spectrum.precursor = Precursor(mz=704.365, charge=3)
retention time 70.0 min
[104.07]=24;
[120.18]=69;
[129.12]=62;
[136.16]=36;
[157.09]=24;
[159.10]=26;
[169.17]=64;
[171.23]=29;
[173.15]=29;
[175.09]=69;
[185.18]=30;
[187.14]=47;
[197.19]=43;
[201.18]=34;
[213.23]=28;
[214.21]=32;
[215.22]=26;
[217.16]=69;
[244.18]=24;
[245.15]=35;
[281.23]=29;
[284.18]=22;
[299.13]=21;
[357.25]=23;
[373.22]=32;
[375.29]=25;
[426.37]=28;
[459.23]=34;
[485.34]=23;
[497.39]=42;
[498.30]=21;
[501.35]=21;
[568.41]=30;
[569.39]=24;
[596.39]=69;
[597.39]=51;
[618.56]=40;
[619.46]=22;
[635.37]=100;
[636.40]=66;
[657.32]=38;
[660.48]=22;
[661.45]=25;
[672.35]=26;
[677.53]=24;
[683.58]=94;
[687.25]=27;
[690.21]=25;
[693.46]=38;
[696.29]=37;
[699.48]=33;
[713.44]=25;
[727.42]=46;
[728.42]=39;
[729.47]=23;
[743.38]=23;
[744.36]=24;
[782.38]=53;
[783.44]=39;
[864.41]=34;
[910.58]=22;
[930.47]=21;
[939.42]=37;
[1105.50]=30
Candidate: RGVLAVMPDM[+15.9949]DKFPYTVR [high, 95%]
PTMs: oxidation on M10
Theoretical neutral mass: 2110.0704 Da
Bond coverage: 10 of 17
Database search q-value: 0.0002
Residues whose order the peaks leave open: R1-G2, V3-L4, P8-D9, M10-K12, P14-Y15, T16-V17
Ion assignments: y1+ (175.09), y3+ (375.29), y5+ (635.37), y6+ (782.38), b2+ (214.21), b4+ (426.37), b5+ (497.39), b6+ (596.39), b7+ (727.42), b9+ (939.42), y3-H2O+ (357.25), a1+ (129.12), y1-H2O+ or b3++ (157.09), y7+ or b16-H2O++ (910.58), imm(M) (104.07), imm(F) (120.18), imm(Y) (136.16)

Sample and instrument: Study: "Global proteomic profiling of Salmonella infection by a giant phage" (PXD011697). The specimen is from Salmonella phage SPN3US. Recorded for this sample: material: cells; medium: M9CA medium with glucose. The protease here was trypsin. Measurements were performed with Orbitrap Fusion Lumos as the instrument. Fragment tolerance: 0.5 m/z.